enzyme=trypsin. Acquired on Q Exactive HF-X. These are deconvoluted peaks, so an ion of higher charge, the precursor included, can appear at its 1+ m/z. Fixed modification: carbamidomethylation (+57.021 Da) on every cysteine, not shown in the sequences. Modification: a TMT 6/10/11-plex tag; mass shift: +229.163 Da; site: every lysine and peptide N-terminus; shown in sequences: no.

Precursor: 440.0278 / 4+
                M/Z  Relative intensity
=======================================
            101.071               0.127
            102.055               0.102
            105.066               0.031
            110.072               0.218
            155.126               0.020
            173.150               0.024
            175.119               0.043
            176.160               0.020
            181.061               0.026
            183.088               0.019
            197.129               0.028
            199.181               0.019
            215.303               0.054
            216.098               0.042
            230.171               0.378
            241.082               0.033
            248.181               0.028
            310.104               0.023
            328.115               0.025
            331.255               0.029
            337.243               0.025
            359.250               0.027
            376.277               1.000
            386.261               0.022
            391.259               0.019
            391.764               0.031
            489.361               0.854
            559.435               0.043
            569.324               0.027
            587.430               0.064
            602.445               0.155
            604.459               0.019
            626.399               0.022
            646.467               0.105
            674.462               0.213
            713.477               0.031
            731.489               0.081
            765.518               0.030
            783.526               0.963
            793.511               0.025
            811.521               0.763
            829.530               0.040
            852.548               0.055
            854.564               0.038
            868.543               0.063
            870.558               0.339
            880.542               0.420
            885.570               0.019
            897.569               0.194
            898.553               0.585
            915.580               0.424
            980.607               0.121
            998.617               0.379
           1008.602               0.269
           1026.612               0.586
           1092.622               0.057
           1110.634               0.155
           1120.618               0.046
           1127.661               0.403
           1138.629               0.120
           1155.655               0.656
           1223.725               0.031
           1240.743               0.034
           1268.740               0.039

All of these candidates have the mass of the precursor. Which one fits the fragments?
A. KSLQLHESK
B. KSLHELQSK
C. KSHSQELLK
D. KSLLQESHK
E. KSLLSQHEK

Option: C; peptide: KSHSQELLK.

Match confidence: secure
Fragment assignments: immonium Q at 101.071, immonium E at 102.055, immonium H at 110.072, internal SQ at 216.098, tag ion at 230.171, y1-NH3 at 359.250, y1 at 376.277, y2 at 489.361, a1 at 559.435, b6-H2O++ at 569.324, b1 at 587.430, y3 at 602.445, a2 at 646.467, b2 at 674.462, y4-H2O at 713.477, y4 at 731.489, a3 at 783.526, b3-H2O at 793.511, b3 at 811.521, a4 at 870.558, b4-H2O at 880.542, b4 at 898.553, a5 at 998.617, b5-H2O at 1008.602, b5 at 1026.612, a6 at 1127.661, b6-NH3 at 1138.629, b6 at 1155.655, a7 at 1240.743, b7 at 1268.740